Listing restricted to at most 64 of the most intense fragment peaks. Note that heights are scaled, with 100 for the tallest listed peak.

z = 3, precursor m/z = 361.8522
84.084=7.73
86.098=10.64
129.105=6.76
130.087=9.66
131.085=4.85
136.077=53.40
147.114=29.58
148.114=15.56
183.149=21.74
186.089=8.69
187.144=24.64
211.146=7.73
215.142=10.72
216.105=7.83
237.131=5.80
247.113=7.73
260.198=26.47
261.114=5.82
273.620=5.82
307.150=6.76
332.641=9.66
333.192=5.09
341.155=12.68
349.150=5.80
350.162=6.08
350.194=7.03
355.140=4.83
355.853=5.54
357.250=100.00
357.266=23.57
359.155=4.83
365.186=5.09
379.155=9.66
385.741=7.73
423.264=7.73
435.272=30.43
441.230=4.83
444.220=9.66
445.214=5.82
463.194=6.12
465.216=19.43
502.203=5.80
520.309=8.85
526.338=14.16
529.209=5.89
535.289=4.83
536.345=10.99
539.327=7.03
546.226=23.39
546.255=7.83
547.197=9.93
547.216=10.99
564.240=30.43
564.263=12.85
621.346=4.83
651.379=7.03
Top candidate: GQYNTYPIK (confidence 0.99)
Molecular formula: C50H74N12O15 | Mass error: -4.5 ppm | Cleavages seen: 7 of 8 | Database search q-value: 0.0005 | Source protein: Protein transport protein Sec61 subunit alpha isoform 1 (SEC61A1, P61619) | Location: 274-282 | Species: Homo sapiens | Order not fixed by the main ion series: G1-Q2
Fragment assignments: 357.250 -> y3, 136.077 -> Y immonium, 564.240 -> b5, 147.114 -> y1, 260.198 -> y2, 546.226 -> b5-H2O, 183.149 -> int(PI-CO), 547.216 -> b5-NH3, 86.098 -> L/I immonium, 130.087 -> y1-NH3, 520.309 -> y4, 186.089 -> b2, 211.146 -> int(PI), 463.194 -> b4, 349.150 -> b3, 355.853 -> precursor-H2O+++, 441.230 -> y7-NH3++

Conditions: Organism: Homo sapiens. The digestion used trypsin. Data acquired on TripleTOF 5600.